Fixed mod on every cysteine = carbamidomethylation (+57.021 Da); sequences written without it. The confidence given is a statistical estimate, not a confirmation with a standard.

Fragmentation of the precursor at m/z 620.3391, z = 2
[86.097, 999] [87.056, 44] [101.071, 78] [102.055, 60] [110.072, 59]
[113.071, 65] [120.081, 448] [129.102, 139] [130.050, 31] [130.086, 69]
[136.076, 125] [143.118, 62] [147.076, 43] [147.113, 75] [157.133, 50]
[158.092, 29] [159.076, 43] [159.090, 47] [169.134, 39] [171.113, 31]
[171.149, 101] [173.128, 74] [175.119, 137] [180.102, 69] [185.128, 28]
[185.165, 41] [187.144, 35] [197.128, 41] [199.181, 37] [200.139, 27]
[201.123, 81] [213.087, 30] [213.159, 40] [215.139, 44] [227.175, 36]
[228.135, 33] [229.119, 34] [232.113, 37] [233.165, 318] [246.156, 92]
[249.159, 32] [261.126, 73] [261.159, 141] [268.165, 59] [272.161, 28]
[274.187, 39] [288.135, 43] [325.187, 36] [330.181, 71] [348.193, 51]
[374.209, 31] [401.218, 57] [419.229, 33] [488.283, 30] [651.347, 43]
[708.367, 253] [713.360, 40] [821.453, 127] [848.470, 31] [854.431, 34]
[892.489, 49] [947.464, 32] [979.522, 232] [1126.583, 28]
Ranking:
1. IFSAIGYLEAR | 99%
Modifications: none
Mass error: -1.8 ppm
Share of listed intensity explained: 65%
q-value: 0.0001
Order taken from the database: L8-E9
Fragment ions: 86.097 (immonium L/I), 102.055 (immonium E), 120.081 (immonium F), 136.076 (immonium Y), 143.118 (internal IG-CO), 157.133 (internal AI-CO), 158.092 (y1-NH3), 159.076 (internal SA), 171.113 (internal IG), 175.119 (y1), 185.128 (internal AI), 233.165 (a2), 246.156 (y2), 261.159 (b2), 272.161 (internal SAI), 330.181 (b3-H2O), 348.193 (b3), 401.218 (b4-H2O), 419.229 (b4), 488.283 (y4), 651.347 (y5), 708.367 (y6), 821.453 (y7), 892.489 (y8), 979.522 (y9), 1126.583 (y10)

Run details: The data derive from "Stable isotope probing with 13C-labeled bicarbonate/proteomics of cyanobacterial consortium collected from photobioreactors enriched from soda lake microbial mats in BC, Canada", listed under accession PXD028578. The sample: organism: cyanobacterial consortium (Candidatus Phormidium alkaliphilum with heterotrophic bacteria); material: cell pellet; treatment: 13C-bicarbonate (2% 13C); setting: stirred photobioreactor, 16:8 h light:dark. Digestion: trypsin. Fragmentation by HCD; spectra measured on Q Exactive.